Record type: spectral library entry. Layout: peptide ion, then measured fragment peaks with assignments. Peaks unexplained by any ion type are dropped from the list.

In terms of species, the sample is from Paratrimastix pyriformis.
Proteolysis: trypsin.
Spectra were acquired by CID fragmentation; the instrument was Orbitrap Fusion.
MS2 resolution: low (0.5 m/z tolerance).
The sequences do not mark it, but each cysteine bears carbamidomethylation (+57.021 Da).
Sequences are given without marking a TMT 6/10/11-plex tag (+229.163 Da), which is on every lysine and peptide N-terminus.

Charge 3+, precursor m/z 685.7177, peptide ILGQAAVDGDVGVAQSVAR
(246.19, 19) y2+
(432.35, 34) y4+
(560.32, 36) y5+
(585.28, 32) b10++
(614.32, 13) y6-NH3+
(631.30, 71) y6+
(634.99, 82) b11++
(641.33, 18) b4+
(663.31, 62) b12++
(672.83, 10) y14++
(712.91, 100) b13++
(730.63, 27) y7+
(748.39, 61) b14++
(783.40, 27) b6+
(787.49, 96) y8+
(788.55, 9) y8+ iso1
(812.67, 10) b15++
(846.97, 14) b16-H2O++
(855.88, 19) b16++
(882.57, 26) b7+
(886.64, 10) y9+
(896.48, 40) b17-H2O++
(941.15, 27) b18++
(1058.76, 10) y11+
(1169.80, 24) b10+
Confidence: 0.99

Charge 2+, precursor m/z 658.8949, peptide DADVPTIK
(345.27, 10) b1+
(376.34, 17) y1+
(388.28, 3) a2+
(416.34, 4) b2+
(489.45, 5) y2+
(531.28, 100) b3+
(532.28, 9) b3+ iso1
(590.37, 3) y3+
(602.36, 4) a4+
(630.37, 43) b4+
(631.38, 2) b4+ iso1
(649.86, 12) prec-H2O++
(669.54, 2) y4-H2O+
(687.58, 72) y4+
(768.55, 2) y5-H2O+
(786.64, 69) y5+
(828.47, 5) b6+
(901.61, 7) y6+
(923.54, 3) b7-H2O+
(941.56, 6) b7+
(972.74, 9) y7+
Confidence: 0.99

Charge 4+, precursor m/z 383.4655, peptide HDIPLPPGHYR
(241.73, 11) b2++
(298.37, 59) b3++
(313.06, 92) y8+++
(315.31, 3) y5++
(363.94, 100) y6++
(367.17, 4) b1+
(420.18, 3) y7++
(468.99, 74) y8++
(482.22, 23) b2+
(483.19, 7) b2+ iso1
(525.38, 4) y9++
(595.36, 24) b3+
(596.42, 7) b3+ iso1
(629.34, 4) y5+
(726.31, 11) y6+
Confidence: 0.99

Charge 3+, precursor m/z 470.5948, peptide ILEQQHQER
(175.12, 9) y1+
(285.22, 17) y4++
(304.24, 9) y2+
(343.30, 8) b1+
(357.41, 6) b4++
(413.27, 6) y6++
(432.20, 37) y3+
(433.11, 8) y3+ iso1
(456.25, 34) b2+
(464.93, 100) prec-H2O+++
(489.86, 12) b6++
(553.83, 11) b7++
(569.28, 45) y4+
(570.35, 14) y4+ iso1
(585.36, 43) b3+
(586.40, 10) b3+ iso1
(618.59, 27) b8++
(697.26, 11) y5+
(713.37, 17) b4+
(841.58, 13) b5+
Confidence: 0.99

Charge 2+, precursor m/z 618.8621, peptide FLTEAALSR
(245.17, 14) y2-NH3+
(349.29, 22) a1+
(358.28, 6) y3-NH3+
(377.20, 46) b1+
(446.31, 11) y4+
(462.26, 9) a2+
(490.34, 37) b2+
(517.34, 89) y5+
(591.42, 17) b3+
(609.85, 90) prec-H2O++
(646.35, 14) y6+
(692.42, 8) a4+
(702.34, 9) b4-H2O+
(720.40, 82) b4+
(747.36, 56) y7+
(791.45, 43) b5+
(860.56, 79) y8+
(862.49, 100) b6+
(975.64, 48) b7+
(1062.66, 27) b8+
Confidence: 0.99

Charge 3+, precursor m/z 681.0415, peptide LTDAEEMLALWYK
(376.34, 38) y1+
(377.37, 2) y1+ iso1
(539.31, 67) y2+
(540.46, 3) y2+ iso1
(566.77, 22) b8++
(602.29, 100) b9++
(658.90, 92) b10++
(725.38, 50) y3+
(726.49, 6) y3+ iso1
(751.90, 81) b11++
(833.45, 44) b12++
(838.48, 8) y4+
(888.40, 3) b6+
(909.61, 2) y5+
(1019.60, 4) b7+
(1203.75, 3) b9+
(1316.88, 5) b10+
Confidence: 0.99